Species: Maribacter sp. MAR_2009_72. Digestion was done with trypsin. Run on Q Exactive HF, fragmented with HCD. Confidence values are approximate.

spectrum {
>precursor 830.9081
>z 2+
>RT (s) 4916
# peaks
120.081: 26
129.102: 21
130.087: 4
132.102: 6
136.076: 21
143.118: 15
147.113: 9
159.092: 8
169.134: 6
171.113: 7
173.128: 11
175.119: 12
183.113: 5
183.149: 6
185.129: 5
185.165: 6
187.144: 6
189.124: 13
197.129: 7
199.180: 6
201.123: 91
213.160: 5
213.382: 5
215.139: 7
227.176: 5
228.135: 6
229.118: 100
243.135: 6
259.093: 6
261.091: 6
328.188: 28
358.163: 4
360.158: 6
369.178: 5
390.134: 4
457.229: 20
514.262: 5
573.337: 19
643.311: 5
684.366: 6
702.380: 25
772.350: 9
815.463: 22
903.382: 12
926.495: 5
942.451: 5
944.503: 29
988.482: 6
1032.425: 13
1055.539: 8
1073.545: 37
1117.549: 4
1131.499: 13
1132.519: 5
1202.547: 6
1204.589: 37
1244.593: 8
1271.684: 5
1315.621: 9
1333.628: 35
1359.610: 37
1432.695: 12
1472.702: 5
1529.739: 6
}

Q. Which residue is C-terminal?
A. Leucine or isoleucine, L/I.

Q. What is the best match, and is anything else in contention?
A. DIVEMEEIERDLGI
How sure: confident

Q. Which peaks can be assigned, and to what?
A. 132.102 y1; 171.113 y2-H2O; 185.165 int. IV-CO; 189.124 y2; 201.123 a2; 213.160 int. IV; 215.139 int. EI-CO; 229.118 b2; 243.135 int. EI; 259.093 int. EE; 261.091 int. EM; 328.188 b3; 360.158 int. VEM; 390.134 int. EME; 457.229 b4; 514.262 int. IERD; 573.337 y5; 684.366 y6-H2O; 702.380 y6; 815.463 y7; 926.495 y8-H2O; 944.503 y8; 1055.539 y9-H2O; 1073.545 y9; 1204.589 y10; 1244.593 b10; 1315.621 y11-H2O; 1333.628 y11; 1359.610 b11; 1432.695 y12; 1472.702 b12

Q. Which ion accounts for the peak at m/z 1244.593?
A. The identity of the m/z 1244.593 peak is b10: the first 10 residues (DIVEMEEIER), charge 1+.

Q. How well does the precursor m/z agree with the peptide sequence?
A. The m/z calculates to 830.9086, so the error is -0.5 ppm.

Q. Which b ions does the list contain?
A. b2, b3, b4, b10, b11 and b12.

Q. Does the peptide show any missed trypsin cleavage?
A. Count: 1. Location: after R10.